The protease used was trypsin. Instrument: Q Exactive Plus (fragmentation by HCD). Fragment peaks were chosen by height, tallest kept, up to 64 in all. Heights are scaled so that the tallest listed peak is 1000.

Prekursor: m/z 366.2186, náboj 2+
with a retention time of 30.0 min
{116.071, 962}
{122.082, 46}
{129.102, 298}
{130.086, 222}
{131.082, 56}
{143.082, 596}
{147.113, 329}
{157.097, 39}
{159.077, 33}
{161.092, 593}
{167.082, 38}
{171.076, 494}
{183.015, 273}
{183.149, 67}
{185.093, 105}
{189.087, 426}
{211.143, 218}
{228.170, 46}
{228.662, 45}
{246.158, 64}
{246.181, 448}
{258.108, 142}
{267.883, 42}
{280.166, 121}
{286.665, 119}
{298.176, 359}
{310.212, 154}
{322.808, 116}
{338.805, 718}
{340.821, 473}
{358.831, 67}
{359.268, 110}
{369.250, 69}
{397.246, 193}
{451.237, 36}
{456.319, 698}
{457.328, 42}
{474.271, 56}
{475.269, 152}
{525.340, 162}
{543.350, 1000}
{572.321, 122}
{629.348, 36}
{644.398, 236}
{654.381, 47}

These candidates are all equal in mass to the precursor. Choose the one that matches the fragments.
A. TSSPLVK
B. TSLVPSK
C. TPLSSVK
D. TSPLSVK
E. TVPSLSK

Option A. The matched b and y ions number 7 for A, 3 for B, 2 for C, 4 for D and 2 for E.

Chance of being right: 95%
Marked peaks:
y1-18: 129.10
y1-17: 130.09
y1: 147.11
SP-28 internal: 157.10
a2: 161.09
SP-18 internal: 167.08
b2-18: 171.08
PL-28 internal: 183.15
SP internal: 185.09
b2: 189.09
PL internal: 211.14
y2-18: 228.17
y4^2: 228.66
y2: 246.18
b3-18: 258.11
SPL-18 internal: 280.17
SPL internal: 298.18
PLV internal: 310.21
y3: 359.27
SPLV internal: 397.25
y4: 456.32
y5-18: 525.34
y5: 543.35